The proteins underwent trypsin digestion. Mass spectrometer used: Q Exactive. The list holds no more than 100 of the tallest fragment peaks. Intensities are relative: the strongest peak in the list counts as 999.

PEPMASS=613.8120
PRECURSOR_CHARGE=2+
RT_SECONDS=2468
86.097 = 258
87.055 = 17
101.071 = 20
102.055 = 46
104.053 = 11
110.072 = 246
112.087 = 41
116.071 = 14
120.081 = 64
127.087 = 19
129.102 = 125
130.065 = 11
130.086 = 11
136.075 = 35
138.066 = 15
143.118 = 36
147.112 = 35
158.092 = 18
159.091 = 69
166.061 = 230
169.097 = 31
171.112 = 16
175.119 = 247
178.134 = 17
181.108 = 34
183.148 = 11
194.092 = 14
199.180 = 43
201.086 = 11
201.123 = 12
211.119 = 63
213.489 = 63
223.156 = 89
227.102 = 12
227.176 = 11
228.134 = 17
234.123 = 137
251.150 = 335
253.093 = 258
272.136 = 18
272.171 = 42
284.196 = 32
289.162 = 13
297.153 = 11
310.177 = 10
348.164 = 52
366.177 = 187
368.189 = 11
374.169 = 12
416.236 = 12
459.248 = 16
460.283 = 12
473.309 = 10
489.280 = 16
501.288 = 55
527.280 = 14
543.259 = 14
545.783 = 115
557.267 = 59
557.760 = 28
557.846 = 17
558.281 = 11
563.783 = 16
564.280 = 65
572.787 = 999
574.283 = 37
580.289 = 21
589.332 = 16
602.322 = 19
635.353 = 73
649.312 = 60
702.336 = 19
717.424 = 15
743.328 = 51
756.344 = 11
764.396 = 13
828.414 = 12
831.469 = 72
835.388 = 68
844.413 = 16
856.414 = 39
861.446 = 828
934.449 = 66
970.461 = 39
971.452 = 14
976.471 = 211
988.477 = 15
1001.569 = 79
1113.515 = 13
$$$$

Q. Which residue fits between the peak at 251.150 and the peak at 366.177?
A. That is a gap of 115.027, so it matches aspartate (D) (residue mass 115.027).

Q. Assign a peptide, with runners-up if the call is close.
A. IHDPEFLAER
Assignment confidence: very high

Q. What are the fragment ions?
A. 861.446 y(7), 251.150 b(2), 86.097 imm. L/I, 253.093 int(HD), 175.119 y(1), 110.072 imm. H, 976.471 y(8), 366.177 b(3), 223.156 a(2), 635.353 y(5), 120.081 imm. F, 557.267 y(9)^2, 348.164 b(3)-18, 102.055 imm. E, 112.087 imm. R-17, 158.092 y(1)-17, 844.413 y(7)-17, 764.396 y(6), 374.169 int(PEF), 227.102 int(PE), 201.086 int(AE)